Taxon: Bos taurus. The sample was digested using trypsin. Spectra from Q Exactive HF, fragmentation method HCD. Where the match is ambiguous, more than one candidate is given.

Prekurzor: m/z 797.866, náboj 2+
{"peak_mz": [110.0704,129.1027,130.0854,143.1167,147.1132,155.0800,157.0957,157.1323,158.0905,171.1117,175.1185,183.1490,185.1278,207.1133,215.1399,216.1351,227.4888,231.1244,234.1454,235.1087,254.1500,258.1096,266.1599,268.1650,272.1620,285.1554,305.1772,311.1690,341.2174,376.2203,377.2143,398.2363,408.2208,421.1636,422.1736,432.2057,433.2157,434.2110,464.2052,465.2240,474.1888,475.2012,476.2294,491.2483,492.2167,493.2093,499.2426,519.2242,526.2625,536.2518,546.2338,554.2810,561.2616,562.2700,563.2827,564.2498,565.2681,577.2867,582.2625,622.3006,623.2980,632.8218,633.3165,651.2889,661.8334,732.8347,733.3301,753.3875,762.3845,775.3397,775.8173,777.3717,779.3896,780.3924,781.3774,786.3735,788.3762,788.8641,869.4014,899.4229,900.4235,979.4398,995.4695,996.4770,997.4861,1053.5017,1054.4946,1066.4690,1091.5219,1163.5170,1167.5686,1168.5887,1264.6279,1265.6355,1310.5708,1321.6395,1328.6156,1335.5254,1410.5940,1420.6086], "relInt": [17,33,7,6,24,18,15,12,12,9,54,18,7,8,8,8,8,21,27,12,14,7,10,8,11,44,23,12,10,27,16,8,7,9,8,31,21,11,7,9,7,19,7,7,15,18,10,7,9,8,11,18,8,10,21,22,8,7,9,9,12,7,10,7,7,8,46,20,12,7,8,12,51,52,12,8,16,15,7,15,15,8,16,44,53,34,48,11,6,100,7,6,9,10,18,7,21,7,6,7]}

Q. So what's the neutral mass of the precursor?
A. Computed: 1593.717 Da. Method: (m/z − 1.00728) × 2.

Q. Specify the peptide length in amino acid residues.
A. It contains 15 residues.

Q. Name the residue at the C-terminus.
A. That is arginine (R).

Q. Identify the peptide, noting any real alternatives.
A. GVQFPSSDAETETAR
Match confidence: 0.99

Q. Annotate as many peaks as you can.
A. 1163.5170 y11, 175.1185 y1, 285.1554 b3, 129.1027 a2, 1310.5708 y12, 157.0957 b2, 788.8641 parent-H2O^2+, 777.3717 y7, 158.0905 y1-NH3, 1066.4690 y10, 582.2625 y11^2+, 979.4398 y9, 1420.6086 b14, 577.2867 y5

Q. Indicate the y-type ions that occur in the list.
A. y1, y5, y7, y9, y10, y11 and y12.

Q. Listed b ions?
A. b2, b3 and b14.

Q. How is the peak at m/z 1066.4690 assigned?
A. That's y10 at m/z 1066.4690, in other words the last 10 residues (SSDAETETAR), charge 1+.